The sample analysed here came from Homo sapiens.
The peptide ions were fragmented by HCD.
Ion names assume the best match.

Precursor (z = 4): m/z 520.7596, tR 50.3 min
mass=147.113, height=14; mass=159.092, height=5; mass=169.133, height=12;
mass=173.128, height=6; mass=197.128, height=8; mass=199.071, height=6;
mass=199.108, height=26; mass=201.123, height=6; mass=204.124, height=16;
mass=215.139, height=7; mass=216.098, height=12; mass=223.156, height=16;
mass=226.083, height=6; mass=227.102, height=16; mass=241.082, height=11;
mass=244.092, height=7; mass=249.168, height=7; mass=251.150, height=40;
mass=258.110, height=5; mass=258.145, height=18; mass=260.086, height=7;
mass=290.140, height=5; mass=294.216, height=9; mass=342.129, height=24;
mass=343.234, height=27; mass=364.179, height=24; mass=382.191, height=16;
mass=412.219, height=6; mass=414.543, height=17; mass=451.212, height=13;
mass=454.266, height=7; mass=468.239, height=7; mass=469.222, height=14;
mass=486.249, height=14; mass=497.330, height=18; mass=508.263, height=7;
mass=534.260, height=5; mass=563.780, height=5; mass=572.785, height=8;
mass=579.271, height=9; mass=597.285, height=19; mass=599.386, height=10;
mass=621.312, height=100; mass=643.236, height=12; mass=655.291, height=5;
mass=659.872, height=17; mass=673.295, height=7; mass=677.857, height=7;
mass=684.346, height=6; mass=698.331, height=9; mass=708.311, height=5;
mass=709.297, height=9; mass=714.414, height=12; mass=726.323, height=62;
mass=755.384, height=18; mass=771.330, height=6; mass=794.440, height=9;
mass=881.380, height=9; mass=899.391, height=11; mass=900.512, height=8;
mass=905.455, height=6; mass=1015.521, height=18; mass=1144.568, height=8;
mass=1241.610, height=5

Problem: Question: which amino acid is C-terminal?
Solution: Residue: lysine (K).

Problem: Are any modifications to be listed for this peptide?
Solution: Negative.

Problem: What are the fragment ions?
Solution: {"y1": 147.113, "immonium W": 159.092, "int PV-CO": 169.133, "int PV": 197.128, "int PE-CO": 199.108, "int SQ": 216.098, "a2": 223.156, "int PE": 227.102, "b2": 251.150, "int QE": 258.110, "b5-H2O++": 290.140, "int PED": 342.129, "y3": 343.234, "b3-H2O": 364.179, "b3": 382.191, "y10+++": 414.543, "b4-H2O": 451.212, "y4-NH3": 454.266, "b4": 469.222, "y8++": 508.263, "y9-H2O++": 563.780, "y9++": 572.785, "b5-H2O": 579.271, "b5": 597.285, "y5": 599.386, "y10++": 621.312, "int PEDWD": 643.236, "y11++": 677.857, "a6": 698.331, "b6-H2O": 708.311, "b6-NH3": 709.297, "y6": 714.414, "b6": 726.323, "int PEDWDK": 771.330, "y8": 1015.521, "y9": 1144.568, "y10": 1241.610}

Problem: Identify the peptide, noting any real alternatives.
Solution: HLMSQELPEDWDKQPVK (prob. 0.99)